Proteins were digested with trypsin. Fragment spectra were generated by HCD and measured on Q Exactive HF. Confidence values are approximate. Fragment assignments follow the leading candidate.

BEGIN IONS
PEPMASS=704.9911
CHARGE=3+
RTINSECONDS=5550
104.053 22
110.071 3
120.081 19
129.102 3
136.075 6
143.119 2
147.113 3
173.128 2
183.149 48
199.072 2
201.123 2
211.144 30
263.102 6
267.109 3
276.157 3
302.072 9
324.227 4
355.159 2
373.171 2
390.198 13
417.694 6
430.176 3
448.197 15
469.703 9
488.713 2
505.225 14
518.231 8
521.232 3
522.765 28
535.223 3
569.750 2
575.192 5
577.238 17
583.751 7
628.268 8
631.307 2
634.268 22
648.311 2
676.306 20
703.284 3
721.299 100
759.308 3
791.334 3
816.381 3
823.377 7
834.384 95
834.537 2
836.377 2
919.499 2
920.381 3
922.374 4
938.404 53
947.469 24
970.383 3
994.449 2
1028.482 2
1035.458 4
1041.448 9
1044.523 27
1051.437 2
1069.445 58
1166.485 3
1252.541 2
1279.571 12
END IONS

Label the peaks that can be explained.
104.053 Imm-M
110.071 Imm-H
120.081 Imm-F
129.102 y1-H2O+
136.075 Imm-Y
147.113 y1+
173.128 int(IS-CO)
183.149 int(PI-CO)
201.123 int(IS)
211.144 int(PI)
263.102 int(FD)
267.109 int(HE)
276.157 y2+
324.227 int(PII)
373.171 y3-NH3+
390.198 y3+
417.694 y7++
448.197 b3+
469.703 b7++
505.225 y4+
522.765 y9++
535.223 b8++
577.238 b4+
583.751 b9++
634.268 y5+
648.311 a5+
676.306 b5+
703.284 y6-H2O+
721.299 y6+
816.381 y7-H2O+
823.377 b6+
834.384 y7+
938.404 b7+
947.469 y8+
1041.448 a8+
1044.523 y9+
1051.437 b8-H2O+
1069.445 b8+
1166.485 b9+
1279.571 b10+

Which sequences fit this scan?
FYHEVFDMPIISEDNEK [99%]

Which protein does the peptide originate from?
VOC family virulence protein (BSQ49_00990, A0A3Q8CAW9, Liquorilactobacillus hordei), residues 22 to 38.